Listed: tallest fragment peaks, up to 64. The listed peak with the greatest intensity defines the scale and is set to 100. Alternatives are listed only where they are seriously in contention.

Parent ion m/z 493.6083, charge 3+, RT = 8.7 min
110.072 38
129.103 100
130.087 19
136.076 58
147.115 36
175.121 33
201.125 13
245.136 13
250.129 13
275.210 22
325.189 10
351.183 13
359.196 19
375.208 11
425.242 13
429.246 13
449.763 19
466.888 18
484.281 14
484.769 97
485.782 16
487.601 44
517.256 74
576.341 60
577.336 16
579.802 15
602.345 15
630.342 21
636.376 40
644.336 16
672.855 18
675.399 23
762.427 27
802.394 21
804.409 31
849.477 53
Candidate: MRQTISSVSDVKK (99%)
PTMs: none
Molecular formula: C61H111N19O21S
Calculated monoisotopic mass: 1477.7923 Da
Error: +7.3 ppm
Share of listed intensity explained: 55%
Backbone bonds with an ion: 7 of 12
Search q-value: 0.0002
Protein: Uncharacterized protein (C3Y92_13295, A0A4P6HS32)
Protein positions: 1-13
Neutral mass: 1477.803 Da
Stretches of unproven order: M1-T4, S9-V11
Peak assignments:
- y(1), 147.12
- y(2), 275.21
- y(5), 576.34
- y(6), 675.40
- y(7), 762.43
- y(8), 849.48
- y(8)^2, 425.24
- b(4), 517.26
- b(5), 630.34
- b(6)^2, 359.20
- b(7), 804.41
- y(1)-18, 129.10
- y(1)-17, 130.09
- b(4)-18^2, 250.13
- a(5), 602.35
- precursor-18^3, 487.60
- internal-IS, 201.13

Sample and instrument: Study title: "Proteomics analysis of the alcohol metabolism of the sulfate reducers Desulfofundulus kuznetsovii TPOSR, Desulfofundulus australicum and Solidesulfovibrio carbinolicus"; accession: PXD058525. The sample: material: cells; genotype: wild type; treatment: electron donor: ethanol; dose: 20 mM; medium: sulfate basal medium with cobalt and vitamin B12; time: mid-exponential phase. Cleavage enzyme: trypsin. Spectra were acquired by HCD fragmentation; the instrument was Orbitrap Exploris 480.